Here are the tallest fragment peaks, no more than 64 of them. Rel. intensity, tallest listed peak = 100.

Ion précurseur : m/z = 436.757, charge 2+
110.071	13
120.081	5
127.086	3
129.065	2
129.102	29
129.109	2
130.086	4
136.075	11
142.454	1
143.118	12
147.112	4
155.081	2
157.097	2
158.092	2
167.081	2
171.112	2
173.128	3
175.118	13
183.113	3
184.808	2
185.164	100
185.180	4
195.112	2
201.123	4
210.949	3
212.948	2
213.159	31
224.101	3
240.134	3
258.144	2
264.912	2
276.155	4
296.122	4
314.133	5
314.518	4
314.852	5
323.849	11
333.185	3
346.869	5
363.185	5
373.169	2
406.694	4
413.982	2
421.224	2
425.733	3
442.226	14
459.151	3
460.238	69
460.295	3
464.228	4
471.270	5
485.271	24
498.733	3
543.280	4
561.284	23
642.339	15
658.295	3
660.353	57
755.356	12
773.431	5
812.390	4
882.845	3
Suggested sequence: VIVTPSEK
Conf.: 0.99
Mods: none; Monoisotopic mass: 871.5015 Da; Explained intensity: 66%; Measured neutral mass: 871.499 Da
Peak assignments: [(147.11, "y1"), (276.16, "y2"), (363.19, "y3"), (460.24, "y4"), (561.28, "y5"), (660.35, "y6"), (773.43, "y7"), (213.16, "b2"), (129.10, "y1-H2O"), (130.09, "y1-NH3"), (258.14, "y2-H2O"), (442.23, "y4-H2O"), (543.28, "y5-H2O"), (642.34, "y6-H2O"), (185.16, "a2"), (173.13, "int. VT-CO"), (183.11, "int. VT-H2O"), (201.12, "int. VT"), (296.12, "int. PSE-H2O"), (314.13, "int. PSE")]

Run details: This one is from Homo sapiens. Fragment ions were generated by HCD.